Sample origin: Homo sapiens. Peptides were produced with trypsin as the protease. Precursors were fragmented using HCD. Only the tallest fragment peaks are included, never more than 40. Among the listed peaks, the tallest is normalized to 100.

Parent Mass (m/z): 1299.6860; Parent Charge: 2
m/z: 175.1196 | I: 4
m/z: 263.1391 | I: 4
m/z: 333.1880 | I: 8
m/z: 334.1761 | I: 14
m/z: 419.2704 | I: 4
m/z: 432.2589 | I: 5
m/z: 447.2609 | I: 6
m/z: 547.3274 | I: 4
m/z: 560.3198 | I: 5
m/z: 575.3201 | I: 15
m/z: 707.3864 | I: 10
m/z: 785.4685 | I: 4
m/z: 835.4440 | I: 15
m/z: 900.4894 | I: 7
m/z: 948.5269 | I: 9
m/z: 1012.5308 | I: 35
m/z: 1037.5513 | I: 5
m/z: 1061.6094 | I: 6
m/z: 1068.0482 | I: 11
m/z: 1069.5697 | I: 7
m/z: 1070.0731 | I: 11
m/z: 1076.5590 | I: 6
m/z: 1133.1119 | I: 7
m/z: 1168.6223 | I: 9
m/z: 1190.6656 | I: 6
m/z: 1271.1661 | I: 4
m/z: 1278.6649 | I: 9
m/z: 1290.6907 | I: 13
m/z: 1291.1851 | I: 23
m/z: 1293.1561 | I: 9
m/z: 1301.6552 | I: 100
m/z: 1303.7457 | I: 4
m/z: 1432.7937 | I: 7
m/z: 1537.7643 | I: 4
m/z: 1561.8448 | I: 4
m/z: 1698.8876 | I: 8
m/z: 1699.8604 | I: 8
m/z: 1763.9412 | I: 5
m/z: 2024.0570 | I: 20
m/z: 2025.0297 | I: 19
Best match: VYALQPLDHEELELLQFQVSAR 0.99
Mods: none
Neutral mass: 2597.357 Da
Marked peaks: {"175.1196": "y1", "263.1391": "b2", "333.1880": "y3", "334.1761": "b3", "419.2704": "a4", "432.2589": "y4", "447.2609": "b4", "547.3274": "a5", "560.3198": "y5", "575.3201": "b5", "707.3864": "y6", "785.4685": "b7", "835.4440": "y7", "900.4894": "b8", "948.5269": "y8", "1012.5308": "y17++", "1037.5513": "b9", "1061.6094": "y9", "1068.0482": "y18-NH3++", "1076.5590": "y18++", "1133.1119": "y19++", "1168.6223": "y20++", "1190.6656": "y10", "1290.6907": "p-H2O++", "1291.1851": "p-NH3++", "1303.7457": "y11", "1432.7937": "y12", "1537.7643": "b13", "1561.8448": "y13", "1698.8876": "y14", "1763.9412": "b15", "2024.0570": "y17"}